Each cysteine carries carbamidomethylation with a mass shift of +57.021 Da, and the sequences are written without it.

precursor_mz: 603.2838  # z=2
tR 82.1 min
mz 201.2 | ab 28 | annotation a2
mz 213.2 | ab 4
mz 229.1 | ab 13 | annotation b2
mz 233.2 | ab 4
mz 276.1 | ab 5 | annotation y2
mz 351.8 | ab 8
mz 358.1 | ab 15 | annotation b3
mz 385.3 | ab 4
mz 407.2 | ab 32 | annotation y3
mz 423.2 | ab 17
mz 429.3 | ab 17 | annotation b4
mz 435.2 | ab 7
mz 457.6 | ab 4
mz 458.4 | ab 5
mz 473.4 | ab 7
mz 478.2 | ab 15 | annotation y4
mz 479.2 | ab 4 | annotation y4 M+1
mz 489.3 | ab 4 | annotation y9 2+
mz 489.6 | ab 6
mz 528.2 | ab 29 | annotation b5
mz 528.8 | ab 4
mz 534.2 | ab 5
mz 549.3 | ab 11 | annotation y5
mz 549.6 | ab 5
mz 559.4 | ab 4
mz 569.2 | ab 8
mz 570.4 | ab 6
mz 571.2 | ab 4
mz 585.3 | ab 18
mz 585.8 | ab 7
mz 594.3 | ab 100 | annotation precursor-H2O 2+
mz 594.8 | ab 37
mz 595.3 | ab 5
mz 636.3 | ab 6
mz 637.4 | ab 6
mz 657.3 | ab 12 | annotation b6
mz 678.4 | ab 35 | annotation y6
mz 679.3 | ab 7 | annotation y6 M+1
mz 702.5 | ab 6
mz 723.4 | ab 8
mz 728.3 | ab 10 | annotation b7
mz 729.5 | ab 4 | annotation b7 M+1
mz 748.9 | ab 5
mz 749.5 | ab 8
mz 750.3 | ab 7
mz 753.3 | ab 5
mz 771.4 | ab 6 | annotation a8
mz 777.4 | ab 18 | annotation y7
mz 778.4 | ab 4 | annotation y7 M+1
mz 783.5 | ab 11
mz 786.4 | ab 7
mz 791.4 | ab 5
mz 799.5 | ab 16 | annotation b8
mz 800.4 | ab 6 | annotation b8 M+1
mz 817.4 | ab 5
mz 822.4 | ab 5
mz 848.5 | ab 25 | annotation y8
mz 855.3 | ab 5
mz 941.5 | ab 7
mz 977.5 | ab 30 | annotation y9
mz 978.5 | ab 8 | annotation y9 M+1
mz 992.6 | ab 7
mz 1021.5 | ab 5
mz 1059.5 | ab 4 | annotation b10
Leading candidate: DIEAVEAAMEK (prob. 99%)
Calculated monoisotopic mass: 1204.5646 Da; Explained intensity: 62%; Bonds covered: 9 of 10; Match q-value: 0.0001; From protein: RNA helicase (AB1Y20_014677, A0AB34IDK0); Residues: 718-728; Organism: Prymnesium parvum; Neutral mass: 1204.553 Da; Order not fixed by the main ion series: D1-I2

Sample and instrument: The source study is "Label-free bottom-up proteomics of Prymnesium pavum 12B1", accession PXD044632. Sample origin: Prymnesium parvum. Recorded for this sample: strain: 12B1; material: lyophilized cell pellet; extract: tryptic peptides (urea/SDS lysate). Proteins were digested with trypsin. The instrument in this experiment was Orbitrap Fusion; ions were fragmented by CID. Fragments were measured at unit resolution, so match them within 0.5 m/z.